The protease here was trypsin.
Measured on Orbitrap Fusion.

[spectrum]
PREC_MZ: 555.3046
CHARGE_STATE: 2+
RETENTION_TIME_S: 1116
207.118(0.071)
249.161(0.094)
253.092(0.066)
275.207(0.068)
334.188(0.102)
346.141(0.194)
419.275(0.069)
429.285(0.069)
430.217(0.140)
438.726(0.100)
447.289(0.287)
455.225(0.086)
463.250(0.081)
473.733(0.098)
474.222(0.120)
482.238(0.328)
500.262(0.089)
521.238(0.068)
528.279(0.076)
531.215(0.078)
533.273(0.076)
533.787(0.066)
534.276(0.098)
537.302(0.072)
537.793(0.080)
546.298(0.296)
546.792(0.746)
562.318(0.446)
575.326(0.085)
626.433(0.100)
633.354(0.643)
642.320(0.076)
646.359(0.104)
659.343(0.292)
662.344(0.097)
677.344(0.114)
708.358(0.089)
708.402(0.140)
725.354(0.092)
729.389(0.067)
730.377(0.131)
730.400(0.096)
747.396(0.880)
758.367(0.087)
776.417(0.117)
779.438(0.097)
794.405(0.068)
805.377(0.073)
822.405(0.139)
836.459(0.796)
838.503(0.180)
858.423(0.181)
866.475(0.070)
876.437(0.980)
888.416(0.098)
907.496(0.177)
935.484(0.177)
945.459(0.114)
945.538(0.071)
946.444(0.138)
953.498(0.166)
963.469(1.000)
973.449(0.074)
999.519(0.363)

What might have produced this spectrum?
RSTISNYLR, probability 0.99

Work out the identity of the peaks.
528.279 b5-NH3, 546.298 precursor-H2O²⁺, 546.792 precursor-NH3²⁺, 642.320 b6-NH3, 659.343 b6, 794.405 a7, 805.377 b7-NH3, 822.405 b7, 866.475 y7, 907.496 a8, 935.484 b8, 953.498 y8

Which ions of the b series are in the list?
b6, b7 and b8.

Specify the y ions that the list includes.
y7 and y8.

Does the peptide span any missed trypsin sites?
Missed cleavages: 1; C-terminal to R1.

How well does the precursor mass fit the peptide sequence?
Calc. m/z 555.3067, error -3.8 ppm.